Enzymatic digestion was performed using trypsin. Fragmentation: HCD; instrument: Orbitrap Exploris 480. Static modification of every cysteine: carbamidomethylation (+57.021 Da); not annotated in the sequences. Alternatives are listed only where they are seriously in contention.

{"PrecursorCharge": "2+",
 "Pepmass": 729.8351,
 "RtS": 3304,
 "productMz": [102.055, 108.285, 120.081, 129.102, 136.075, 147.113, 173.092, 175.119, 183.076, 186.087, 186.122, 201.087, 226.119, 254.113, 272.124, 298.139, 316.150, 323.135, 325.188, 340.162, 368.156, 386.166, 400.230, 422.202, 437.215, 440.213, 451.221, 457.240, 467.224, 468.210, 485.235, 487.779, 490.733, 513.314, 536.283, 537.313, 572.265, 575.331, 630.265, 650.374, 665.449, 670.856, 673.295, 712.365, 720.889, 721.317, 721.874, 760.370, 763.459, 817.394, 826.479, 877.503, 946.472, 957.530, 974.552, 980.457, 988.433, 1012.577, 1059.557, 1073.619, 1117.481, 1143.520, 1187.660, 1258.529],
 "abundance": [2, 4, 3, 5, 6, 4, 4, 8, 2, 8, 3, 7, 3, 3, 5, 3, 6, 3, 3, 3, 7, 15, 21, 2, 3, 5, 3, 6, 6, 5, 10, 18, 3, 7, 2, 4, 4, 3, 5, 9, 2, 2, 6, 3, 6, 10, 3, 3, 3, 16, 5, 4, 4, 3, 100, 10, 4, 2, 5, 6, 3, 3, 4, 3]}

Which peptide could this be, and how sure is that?
1. LSDYYGSHVFDR (99%)

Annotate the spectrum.
m/z 120.081: immonium F
m/z 136.075: immonium Y
m/z 175.119: y1
m/z 298.139: b3-H2O
m/z 316.150: b3
m/z 437.215: y3
m/z 490.733: y8²⁺
m/z 536.283: y4
m/z 572.265: y9²⁺
m/z 673.295: y11²⁺
m/z 721.317: prec-NH3²⁺
m/z 760.370: y6
m/z 817.394: y7
m/z 980.457: y8
m/z 1143.520: y9
Probably mixed in: EAANVPNIHLPQR (2+), giving b2 201.087, b3 272.124, b4 386.166, y3 400.230, b5 485.235, y4 513.314, y5 650.374, y6 763.459, y7 877.503, b9 946.472, y8 974.552, b10 1059.557, y9 1073.619, y10 1187.660